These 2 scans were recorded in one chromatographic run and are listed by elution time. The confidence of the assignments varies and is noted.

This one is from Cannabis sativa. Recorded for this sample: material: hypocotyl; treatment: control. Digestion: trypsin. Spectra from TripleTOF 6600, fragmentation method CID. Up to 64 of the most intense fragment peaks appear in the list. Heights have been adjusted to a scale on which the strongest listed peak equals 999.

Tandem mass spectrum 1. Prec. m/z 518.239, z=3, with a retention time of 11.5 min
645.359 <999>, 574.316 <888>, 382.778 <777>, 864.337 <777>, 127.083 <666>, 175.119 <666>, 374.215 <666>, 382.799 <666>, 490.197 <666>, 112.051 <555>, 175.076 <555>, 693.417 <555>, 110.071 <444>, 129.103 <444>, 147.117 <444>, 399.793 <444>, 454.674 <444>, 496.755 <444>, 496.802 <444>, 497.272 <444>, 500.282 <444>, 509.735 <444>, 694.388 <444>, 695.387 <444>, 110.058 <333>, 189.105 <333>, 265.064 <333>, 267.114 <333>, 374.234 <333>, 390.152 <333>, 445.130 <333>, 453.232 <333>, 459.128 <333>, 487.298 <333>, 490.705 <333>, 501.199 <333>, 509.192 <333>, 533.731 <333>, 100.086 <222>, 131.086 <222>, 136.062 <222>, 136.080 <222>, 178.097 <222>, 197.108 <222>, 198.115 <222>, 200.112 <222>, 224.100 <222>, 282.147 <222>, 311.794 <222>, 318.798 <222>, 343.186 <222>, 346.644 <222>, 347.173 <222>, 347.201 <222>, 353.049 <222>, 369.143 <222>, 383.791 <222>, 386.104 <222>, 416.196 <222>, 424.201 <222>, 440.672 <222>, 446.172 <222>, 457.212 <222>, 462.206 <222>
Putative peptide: DSDGHGTHTASIAAGR
How sure: 0.45
Alternatives: anything else (confidence 0.55)
Ions assigned: 110.071 = imm. H, 175.119 = y1, 374.215 = y4, 454.674 = b9++, 487.298 = y5, 490.197 = b10++, 645.359 = y7

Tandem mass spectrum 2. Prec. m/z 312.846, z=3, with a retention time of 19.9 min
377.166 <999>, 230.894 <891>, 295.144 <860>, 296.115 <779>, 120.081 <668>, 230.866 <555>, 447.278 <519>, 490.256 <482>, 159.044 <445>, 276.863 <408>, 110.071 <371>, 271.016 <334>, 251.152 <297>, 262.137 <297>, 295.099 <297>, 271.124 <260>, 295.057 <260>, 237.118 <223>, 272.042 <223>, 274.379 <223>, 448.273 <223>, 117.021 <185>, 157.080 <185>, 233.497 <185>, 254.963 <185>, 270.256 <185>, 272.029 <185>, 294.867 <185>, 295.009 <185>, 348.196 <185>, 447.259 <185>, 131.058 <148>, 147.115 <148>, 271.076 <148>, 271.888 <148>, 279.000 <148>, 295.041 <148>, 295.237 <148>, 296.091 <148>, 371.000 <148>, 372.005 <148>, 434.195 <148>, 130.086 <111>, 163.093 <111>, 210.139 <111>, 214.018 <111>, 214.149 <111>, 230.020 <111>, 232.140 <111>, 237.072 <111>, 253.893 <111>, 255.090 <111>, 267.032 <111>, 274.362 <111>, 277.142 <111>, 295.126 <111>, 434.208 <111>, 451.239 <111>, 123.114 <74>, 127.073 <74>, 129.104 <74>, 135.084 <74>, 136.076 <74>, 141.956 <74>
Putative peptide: HIPVIDDK
How sure: 0.75
Alternatives: anything else (confidence 0.25)
Ions assigned: 110.071 = imm. H, 129.104 = y1-H2O, 130.086 = y1-NH3, 147.115 = y1, 237.118 = y4-NH3++, 251.152 = b2, 262.137 = y2, 348.196 = b3, 377.166 = y3, 447.278 = b4, 490.256 = y4